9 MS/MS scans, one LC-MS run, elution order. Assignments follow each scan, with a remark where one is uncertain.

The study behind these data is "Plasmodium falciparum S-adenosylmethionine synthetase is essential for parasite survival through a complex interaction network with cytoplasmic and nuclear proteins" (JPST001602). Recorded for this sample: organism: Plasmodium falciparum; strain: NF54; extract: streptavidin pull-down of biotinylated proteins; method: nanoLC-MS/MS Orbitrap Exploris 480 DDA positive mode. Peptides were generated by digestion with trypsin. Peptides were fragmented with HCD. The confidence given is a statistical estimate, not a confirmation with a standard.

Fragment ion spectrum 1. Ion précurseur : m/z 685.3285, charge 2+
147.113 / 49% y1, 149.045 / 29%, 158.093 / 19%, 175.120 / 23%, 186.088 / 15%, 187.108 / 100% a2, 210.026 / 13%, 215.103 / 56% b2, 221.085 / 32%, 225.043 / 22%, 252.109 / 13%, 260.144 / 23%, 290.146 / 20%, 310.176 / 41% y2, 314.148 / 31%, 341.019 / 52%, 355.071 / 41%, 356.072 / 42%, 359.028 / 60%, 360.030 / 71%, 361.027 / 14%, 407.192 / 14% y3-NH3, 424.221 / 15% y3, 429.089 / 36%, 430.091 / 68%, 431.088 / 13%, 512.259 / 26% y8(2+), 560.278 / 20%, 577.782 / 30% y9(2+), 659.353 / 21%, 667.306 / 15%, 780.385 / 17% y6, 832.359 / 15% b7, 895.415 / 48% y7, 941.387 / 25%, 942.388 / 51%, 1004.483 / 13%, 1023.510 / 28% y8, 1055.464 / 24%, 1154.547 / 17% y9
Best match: DVMKDENLNYK as its M+1 isotope
Reliability: 99%
Next best: -

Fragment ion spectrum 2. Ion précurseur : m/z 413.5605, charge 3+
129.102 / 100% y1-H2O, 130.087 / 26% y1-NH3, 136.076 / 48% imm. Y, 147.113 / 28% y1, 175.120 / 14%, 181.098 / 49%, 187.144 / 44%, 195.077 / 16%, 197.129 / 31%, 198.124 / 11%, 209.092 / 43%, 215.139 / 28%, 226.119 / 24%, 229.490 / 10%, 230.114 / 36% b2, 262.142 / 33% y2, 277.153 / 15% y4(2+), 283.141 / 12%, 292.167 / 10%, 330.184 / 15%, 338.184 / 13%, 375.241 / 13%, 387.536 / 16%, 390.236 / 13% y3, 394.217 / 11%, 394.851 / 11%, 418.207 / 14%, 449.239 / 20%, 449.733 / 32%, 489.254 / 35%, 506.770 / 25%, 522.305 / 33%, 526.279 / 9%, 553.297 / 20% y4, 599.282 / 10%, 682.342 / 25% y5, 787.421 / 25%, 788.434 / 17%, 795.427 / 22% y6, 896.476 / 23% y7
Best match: TQITIEYKN(deam)K
Reliability: 99%
Next best: -

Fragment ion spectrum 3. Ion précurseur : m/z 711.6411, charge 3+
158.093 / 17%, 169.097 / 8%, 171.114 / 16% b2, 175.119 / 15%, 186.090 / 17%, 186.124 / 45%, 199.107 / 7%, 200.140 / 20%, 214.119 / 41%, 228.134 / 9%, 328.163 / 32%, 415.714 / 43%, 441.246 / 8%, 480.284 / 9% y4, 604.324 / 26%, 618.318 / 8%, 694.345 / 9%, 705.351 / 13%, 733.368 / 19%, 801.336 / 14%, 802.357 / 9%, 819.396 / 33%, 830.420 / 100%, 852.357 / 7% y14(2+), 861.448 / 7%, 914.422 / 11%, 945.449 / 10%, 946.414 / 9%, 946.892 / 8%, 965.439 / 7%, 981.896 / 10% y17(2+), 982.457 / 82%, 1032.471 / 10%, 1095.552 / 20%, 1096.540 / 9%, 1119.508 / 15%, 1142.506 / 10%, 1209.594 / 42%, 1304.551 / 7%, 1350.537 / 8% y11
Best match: GIASTSEHSC(cam)FSC(cam)NN(deam)GYIK
Reliability: 40%
Next best: GIASTSEHSC(cam)FSC(cam)N(deam)NGYIK - 5%; anything else - 55%
Same sequence; the site is what is uncertain.

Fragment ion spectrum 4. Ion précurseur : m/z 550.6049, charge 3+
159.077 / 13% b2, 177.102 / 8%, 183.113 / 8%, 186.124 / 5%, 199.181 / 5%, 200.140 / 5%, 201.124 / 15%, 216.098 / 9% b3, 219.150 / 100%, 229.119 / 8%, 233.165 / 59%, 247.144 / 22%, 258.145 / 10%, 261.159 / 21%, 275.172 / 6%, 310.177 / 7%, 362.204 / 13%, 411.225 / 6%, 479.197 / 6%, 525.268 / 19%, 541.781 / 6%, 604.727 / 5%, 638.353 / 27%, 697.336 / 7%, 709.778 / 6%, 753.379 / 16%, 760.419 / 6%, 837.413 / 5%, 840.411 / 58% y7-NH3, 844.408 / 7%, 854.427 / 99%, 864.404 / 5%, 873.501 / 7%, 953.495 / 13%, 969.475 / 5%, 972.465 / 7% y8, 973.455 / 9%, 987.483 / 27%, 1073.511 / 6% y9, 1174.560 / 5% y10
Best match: SAGFLTTDQMNSHIK
Reliability: 90%
Next best: -

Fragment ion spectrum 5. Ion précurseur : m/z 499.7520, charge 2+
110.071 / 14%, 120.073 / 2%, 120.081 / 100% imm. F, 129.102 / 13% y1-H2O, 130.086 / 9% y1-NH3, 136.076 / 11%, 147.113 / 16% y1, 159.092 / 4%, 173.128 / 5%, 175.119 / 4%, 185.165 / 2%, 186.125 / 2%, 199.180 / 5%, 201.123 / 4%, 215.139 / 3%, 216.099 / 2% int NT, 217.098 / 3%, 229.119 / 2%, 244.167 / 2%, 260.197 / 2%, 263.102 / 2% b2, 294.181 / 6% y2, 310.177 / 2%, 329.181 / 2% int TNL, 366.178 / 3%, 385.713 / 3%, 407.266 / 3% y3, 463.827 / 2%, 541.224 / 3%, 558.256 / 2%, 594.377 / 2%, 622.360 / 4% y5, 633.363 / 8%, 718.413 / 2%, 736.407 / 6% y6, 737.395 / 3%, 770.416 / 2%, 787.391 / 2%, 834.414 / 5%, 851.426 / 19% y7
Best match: FN(deam)NTNLFK
Reliability: 98%
Next best: -

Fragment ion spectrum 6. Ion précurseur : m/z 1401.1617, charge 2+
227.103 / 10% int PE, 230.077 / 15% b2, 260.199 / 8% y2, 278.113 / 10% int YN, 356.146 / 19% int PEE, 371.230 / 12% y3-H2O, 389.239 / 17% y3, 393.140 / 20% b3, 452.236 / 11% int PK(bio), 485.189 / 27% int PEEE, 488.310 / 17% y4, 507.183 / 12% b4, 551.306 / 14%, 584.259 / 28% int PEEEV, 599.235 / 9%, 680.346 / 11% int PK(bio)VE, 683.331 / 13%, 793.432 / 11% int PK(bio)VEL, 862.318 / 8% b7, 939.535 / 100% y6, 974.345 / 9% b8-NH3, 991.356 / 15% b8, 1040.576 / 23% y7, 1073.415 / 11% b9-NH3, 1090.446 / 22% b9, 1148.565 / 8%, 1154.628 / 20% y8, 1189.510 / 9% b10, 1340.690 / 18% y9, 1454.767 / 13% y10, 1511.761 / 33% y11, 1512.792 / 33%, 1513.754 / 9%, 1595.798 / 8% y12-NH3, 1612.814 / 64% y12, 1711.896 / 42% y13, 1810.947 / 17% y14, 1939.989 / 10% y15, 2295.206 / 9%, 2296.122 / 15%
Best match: NDYNPEEEVVTGNWNTPK(bio)VELK
Reliability: 90%
Next best: -

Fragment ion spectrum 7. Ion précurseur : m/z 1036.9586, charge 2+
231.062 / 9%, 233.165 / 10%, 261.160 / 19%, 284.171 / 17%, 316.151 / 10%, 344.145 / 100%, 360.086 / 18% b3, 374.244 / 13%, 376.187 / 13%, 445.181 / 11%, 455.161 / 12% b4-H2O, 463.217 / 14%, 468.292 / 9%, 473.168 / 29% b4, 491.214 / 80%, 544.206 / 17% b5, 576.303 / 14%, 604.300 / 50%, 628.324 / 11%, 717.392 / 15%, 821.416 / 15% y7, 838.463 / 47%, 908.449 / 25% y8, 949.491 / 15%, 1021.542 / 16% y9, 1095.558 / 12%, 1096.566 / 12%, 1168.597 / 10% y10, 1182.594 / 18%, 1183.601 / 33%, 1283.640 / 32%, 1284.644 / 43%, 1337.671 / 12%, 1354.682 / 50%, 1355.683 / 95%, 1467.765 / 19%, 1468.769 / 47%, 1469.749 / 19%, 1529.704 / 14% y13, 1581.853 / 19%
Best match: C(pyrocam)DTLASNC(cam)FLSGNFNIEK
Reliability: 40%
Next best: anything else - 60%

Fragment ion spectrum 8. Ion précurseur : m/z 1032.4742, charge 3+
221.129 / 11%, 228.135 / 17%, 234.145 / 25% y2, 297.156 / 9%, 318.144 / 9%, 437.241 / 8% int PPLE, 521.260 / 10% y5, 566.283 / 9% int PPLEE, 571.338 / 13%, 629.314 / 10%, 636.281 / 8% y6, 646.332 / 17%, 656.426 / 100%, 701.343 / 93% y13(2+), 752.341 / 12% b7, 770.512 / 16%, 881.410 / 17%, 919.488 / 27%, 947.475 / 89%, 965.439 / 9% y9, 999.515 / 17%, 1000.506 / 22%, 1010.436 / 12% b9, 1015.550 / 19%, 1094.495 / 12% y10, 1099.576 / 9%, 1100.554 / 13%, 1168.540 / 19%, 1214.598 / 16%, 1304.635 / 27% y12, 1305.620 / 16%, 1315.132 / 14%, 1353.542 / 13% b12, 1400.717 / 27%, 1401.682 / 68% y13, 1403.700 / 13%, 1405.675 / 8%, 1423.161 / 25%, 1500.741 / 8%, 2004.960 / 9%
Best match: LGLSIDEEENNDIDLPPLEETVDATDSK plus an aluminium ion in place of three protons (+23.958 Da), site not determined
Reliability: 40%
Next best: anything else - 60%

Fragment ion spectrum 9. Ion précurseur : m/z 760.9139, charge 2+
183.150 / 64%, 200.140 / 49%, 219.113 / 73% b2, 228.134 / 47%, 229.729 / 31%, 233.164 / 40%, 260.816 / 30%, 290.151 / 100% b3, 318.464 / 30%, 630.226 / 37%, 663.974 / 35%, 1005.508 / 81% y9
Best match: AFALLSC(cam)IANDVVK
Reliability: 60%
Next best: anything else - 40%